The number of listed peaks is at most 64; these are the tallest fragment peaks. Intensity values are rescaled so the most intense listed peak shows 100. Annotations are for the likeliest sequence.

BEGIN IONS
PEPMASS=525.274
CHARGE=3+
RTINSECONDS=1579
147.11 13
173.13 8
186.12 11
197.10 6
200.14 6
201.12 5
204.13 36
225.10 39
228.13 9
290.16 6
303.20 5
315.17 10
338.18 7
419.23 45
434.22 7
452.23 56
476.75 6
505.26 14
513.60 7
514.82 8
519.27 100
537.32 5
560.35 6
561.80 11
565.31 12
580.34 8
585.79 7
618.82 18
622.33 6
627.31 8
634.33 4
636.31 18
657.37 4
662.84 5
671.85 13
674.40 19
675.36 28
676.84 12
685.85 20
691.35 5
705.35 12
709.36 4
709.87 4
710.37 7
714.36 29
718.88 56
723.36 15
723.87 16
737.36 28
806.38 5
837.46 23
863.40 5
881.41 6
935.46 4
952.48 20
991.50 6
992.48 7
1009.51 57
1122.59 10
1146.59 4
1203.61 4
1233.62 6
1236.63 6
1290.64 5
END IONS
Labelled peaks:
mz,ion
147.11,y1 +K
204.13,y2 +G
303.20,y3 +V
560.35,y5 +RT
674.40,y6 +N
837.46,y7 +Y
419.23,y7^2
952.48,y8 +D
476.75,y8^2
1009.51,y9 +G
505.26,y9^2
1122.59,y10 +I
561.80,y10^2
1236.63,y11 +N
618.82,y11^2
675.36,y12^2 +L
718.88,y13^2 +S
225.10,b2 +HS
338.18,b3 +L
452.23,b4 +N
565.31,b5 +I
622.33,b6 +G
737.36,b7 +D
585.79,b10^2 +YNR
636.31,b11^2 +T
685.85,b12^2 +V
714.36,b13^2 +G
186.12,y2-18
657.37,y6-17
935.46,y8-17
991.50,y9-18
992.48,y9-17
709.87,y13-18^2
710.37,y13-17^2
434.22,b4-18
627.31,b11-18^2
676.84,b12-18^2
705.35,b13-18^2
197.10,a2
537.32,a5
709.36,a7
519.27,precursor-18^3
173.13,SL-28 internal
200.14,LN-28 internal
201.12,SL internal
228.13,LN internal
315.17,SLN internal
Putative peptide: HSLNIGDYNRTVGK
Chance of being right: 0.99
Mods: none
Molecular formula: C67H108N22O22
Explained intensity: 87%
Backbone bonds with an ion: 13 of 13
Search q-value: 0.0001

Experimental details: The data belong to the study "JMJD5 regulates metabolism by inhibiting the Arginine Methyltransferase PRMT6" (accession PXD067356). The study covers Homo sapiens and Mus musculus. Recorded for this sample: genotype: JMJD5 wild type. Protease used: trypsin. Data were collected with HCD fragmentation on Orbitrap Fusion Lumos.